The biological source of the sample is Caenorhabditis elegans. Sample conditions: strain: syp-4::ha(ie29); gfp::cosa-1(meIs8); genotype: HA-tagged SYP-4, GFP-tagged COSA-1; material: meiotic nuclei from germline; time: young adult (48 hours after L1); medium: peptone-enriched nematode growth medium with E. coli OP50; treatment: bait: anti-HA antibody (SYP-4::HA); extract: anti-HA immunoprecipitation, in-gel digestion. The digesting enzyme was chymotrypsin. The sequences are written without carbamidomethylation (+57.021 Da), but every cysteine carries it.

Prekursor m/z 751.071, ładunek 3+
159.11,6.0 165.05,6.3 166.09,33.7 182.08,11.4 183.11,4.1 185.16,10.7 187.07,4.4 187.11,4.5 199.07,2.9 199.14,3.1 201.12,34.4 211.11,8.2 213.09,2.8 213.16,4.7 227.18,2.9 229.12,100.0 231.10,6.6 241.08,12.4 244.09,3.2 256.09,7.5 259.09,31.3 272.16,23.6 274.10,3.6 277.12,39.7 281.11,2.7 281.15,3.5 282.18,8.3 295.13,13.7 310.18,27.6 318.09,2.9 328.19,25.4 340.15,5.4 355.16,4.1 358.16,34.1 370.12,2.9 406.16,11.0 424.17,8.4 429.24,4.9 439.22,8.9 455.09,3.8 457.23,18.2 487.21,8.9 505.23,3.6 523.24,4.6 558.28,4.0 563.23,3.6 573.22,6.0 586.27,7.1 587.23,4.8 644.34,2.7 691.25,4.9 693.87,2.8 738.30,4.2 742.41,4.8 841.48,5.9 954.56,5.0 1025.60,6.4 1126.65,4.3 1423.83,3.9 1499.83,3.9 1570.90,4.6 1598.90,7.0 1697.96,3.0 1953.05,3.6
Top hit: IVKGKEDALATKNMVVGESVY
Confidence: highly likely
Modified residues: none
Formula: C99H167N25O32S
Measured neutral mass: 2250.191 Da
Fragment matches: 182.08 y1, 185.16 a2, 213.16 b2, 281.15 y2, 841.48 b8, 954.56 b9, 1025.60 b10, 1126.65 b11, 1499.83 b14, 1570.90 a15, 1598.90 b15, 1697.96 b16, 1953.05 b19-H2O